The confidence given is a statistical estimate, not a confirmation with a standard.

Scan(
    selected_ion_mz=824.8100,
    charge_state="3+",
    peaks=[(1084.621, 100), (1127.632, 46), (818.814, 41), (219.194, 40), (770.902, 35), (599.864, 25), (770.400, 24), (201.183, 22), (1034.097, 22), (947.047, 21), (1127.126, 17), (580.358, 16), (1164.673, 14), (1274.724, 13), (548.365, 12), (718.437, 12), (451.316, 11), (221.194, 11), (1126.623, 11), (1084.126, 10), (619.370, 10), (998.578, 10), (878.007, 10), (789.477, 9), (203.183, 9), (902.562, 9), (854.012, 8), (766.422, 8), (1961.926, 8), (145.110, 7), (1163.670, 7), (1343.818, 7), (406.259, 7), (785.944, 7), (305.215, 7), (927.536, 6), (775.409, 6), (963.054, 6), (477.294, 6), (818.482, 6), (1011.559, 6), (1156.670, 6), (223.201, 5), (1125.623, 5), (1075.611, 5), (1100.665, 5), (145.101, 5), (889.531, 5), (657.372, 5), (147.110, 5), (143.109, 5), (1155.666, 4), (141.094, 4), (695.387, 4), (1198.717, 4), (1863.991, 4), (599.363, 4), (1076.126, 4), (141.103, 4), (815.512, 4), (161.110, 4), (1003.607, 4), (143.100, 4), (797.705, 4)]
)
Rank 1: (+304.21)-TAAAVALTGVDK(+304.21)ADEK(+304.21) - 0.99
Elemental formula: C87[13C]21H186N27[15N]3O34 | Matched intensity: 38% | Measured neutral mass: 2471.408 Da
Ion assignments:
  305.22 cleaved tag
  406.26 b1
  451.32 y1
  477.29 b2
  580.36 y2
  599.86 y5 2+
  619.37 b4
  657.37 y6 2+
  695.39 y3
  718.44 b5
  766.42 y4
  785.94 y9 2+
  789.48 b6
  818.81 prec-H2O 3+
  854.01 b12 2+
  878.01 y11 2+
  889.53 b13 2+
  902.56 b7
  927.54 y12 2+
  947.05 b14 2+
  963.05 y13 2+
  998.58 y14 2+
  1003.61 b8
  1011.56 b15 2+
  1034.10 y15 2+
  1198.72 y5
  1274.72 b11

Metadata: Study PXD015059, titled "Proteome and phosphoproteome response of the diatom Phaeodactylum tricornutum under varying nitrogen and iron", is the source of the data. Sample origin: Phaeodactylum tricornutum. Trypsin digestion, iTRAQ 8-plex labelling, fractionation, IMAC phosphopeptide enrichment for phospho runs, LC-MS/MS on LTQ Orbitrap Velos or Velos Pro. Conditions of this sample: material: cells; fraction: fraction 1. The peptides were measured on LTQ Orbitrap Velos.